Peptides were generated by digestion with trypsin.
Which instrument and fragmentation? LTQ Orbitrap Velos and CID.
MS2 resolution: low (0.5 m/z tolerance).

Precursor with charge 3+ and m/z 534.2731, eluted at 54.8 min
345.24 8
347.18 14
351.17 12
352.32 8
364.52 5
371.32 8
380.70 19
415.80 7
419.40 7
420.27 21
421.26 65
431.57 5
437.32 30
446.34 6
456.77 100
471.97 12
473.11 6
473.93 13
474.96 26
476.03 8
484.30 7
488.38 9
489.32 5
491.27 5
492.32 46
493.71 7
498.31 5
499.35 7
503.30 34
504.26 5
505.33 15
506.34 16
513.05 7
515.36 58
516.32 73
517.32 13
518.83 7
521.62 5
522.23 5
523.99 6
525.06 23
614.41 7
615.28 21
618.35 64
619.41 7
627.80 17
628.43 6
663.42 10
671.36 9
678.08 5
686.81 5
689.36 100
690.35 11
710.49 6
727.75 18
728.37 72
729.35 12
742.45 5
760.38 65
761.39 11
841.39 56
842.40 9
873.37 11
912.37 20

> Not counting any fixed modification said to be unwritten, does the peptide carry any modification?
Modifications to report: none.

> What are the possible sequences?
LDEDAALLAADGVAEK (confidence 99%)

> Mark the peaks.
y3 (347.18) | y4 (446.34) | y5 (503.30) | y6 (618.35) | y7 (689.36) | y8 (760.38) | y8^2 (380.70) | y9 (873.37) | y9^2 (437.32) | y10^2 (493.71) | y14^2 (686.81) | b6 (615.28) | b7 (728.37) | b8 (841.39) | b8^2 (421.26) | b9 (912.37) | b9^2 (456.77) | b10^2 (492.32) | b13^2 (627.80) | b14^2 (663.42) | b15^2 (727.75) | y7-H2O (671.36) | y5 13C (504.26) | y6 13C (619.41) | y7 13C (690.35) | b7 13C (729.35) | y8 13C (761.39) | b8 13C (842.40)

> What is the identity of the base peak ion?
That peak, m/z 689.36, is y7: the last 7 residues (ADGVAEK), charge 1+.

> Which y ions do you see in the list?
y3, y4, y5, y6, y7, y8, y9, y10 and y14.